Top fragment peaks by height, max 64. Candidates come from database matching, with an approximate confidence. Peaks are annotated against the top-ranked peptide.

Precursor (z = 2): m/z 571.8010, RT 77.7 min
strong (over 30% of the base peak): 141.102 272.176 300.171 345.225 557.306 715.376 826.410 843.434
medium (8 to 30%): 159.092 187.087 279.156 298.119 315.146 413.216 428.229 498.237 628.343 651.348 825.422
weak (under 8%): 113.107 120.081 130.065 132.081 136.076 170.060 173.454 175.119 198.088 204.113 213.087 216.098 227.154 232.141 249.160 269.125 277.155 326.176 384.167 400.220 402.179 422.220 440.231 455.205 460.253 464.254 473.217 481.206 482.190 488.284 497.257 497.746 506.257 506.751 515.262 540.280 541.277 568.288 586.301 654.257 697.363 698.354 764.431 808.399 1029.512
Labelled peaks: 843.434 y(8), 715.376 y(7), 557.306 y(5), 300.171 b(2), 272.176 a(2), 826.410 y(8)-17, 345.225 y(3), 628.343 y(6), 159.092 imm(W), 413.216 y(8)-18^2, 825.422 y(8)-18, 315.146 internal-WQ, 498.237 b(4)-17, 428.229 b(3), 279.156 y(5)^2, 515.262 b(4), 232.141 y(2), 1029.512 y(9), 506.751 y(9)-17^2, 540.280 y(5)-17, 175.119 y(1), 216.098 internal-QS, 460.253 y(4), 506.257 y(9)-18^2, 213.087 internal-PD, 422.220 y(8)^2, 697.363 y(7)-18, 198.088 internal-QS-18, 402.179 internal-WQS, 568.288 b(5)-18, 586.301 b(5), 698.354 y(7)-17, 473.217 internal-WQSA, 384.167 internal-WQS-18
Leading candidate: IWQSAPDIGR - secure
PTMs: none
Chemical formula: C51H79N15O15
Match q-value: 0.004
Neutral mass: 1141.587 Da
Termini: one end was not made by the enzyme
Order not shown by the fragments: none

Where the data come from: Source organism: Mus musculus. Digestion was done with trypsin. Source instrument: Orbitrap Fusion.